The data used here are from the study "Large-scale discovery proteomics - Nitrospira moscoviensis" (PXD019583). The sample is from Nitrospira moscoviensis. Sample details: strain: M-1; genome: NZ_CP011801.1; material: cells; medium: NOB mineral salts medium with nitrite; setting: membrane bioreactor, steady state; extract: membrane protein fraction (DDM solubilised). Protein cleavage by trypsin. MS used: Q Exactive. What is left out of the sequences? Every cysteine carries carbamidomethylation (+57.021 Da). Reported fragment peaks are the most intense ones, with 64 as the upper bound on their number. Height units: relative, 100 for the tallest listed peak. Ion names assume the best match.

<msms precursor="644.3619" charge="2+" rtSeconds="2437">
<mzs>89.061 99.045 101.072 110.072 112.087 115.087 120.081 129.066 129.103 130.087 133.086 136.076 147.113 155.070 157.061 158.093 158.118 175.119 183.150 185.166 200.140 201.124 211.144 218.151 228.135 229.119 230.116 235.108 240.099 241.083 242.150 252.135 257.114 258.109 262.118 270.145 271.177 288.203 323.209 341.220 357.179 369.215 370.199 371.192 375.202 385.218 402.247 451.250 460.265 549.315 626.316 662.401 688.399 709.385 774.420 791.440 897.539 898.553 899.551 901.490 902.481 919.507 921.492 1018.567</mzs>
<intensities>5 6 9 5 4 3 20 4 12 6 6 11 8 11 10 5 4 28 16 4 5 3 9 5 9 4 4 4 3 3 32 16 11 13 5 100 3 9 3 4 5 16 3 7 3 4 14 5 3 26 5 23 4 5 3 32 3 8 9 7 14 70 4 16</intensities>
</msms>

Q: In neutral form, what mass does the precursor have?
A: A neutral mass of 1286.709 Da follows from (m/z − 1.00728) × 2.

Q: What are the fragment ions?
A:
* 175.12 = y1 +R
* 288.20 = y2 +L
* 402.25 = y3 +N
* 549.32 = y4 +F
* 662.40 = y5 +L
* 791.44 = y6 +E
* 919.51 = y7 +Q
* 1018.57 = y8 +V
* 157.06 = b1 +[Formyl]-Q
* 270.15 = b2 +L
* 369.22 = b3 +V
* 626.32 = b5 +QE
* 158.09 = y1-NH3
* 271.18 = y2-NH3
* 385.22 = y3-NH3
* 774.42 = y6-NH3
* 901.49 = y7-H2O
* 902.48 = y7-NH3
* 451.25 = y7-H2O^2
* 252.14 = b2-H2O
* 129.07 = a1
* 242.15 = a2
* 341.22 = a3
* 200.14 = VQ-CO internal
* 228.14 = VQ internal
* 230.12 = QE-CO internal
* 240.10 = QE-H2O internal
* 258.11 = QE internal
* 262.12 = FN internal
* 357.18 = VQE internal
* 371.19 = QEL internal
* 375.20 = LFN internal
* 101.07 = immonium Q
* 112.09 = immonium R-NH3
* 120.08 = immonium F

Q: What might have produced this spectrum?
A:
- [Formyl]-QLVQELFNLR	high, 90%

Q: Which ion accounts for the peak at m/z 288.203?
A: The annotation at m/z 288.203 is y2, which stands for the last 2 residues (LR), charge 1+.